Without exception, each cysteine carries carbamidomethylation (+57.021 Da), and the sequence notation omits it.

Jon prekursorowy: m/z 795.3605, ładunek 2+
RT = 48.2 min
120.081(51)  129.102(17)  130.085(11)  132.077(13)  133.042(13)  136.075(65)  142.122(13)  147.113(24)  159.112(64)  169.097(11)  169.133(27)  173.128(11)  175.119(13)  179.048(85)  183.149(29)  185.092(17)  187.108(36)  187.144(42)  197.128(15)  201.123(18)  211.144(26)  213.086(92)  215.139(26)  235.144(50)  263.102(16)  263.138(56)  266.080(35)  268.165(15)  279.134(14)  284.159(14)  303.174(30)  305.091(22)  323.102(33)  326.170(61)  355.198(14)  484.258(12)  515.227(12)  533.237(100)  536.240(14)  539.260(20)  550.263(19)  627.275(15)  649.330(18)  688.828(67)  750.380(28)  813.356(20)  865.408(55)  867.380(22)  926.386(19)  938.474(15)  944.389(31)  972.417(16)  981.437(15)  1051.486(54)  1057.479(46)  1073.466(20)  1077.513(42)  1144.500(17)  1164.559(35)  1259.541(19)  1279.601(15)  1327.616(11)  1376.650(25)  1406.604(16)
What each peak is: 133.04 C(cam) immonium; 179.05 y1; 201.12 a2; 266.08 y2; 268.17 internal-PLG; 305.09 y3-H2O; 323.10 y3; 355.20 internal-PLGS; 515.23 y5-H2O; 533.24 y5; 813.36 b7; 926.39 b8-H2O; 944.39 b8; 1057.48 b9
Shortlist:
* DLSLCHSMIPLGSC, 0.90
PTMs: only the fixed ones
Chemical formula: C65H108N18O22S3
Calculated monoisotopic mass: 1588.7048 Da
Share of listed intensity explained: 25%
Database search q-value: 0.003
Precursor neutral mass: 1588.706 Da
Specificity: one end was not made by the enzyme
Residues whose order the peaks leave open: D1-S7, P10-L11

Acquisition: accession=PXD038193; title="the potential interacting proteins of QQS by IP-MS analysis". Derived from Arabidopsis thaliana. Recorded for this sample: material: anthers; time: flower stage 12-15; genotype: QQS overexpression (35S:QQS-Flag); extract: anti-FLAG immunoprecipitation. The sample was digested using trypsin. The fragmentation method was HCD, and the measurements were made on LTQ.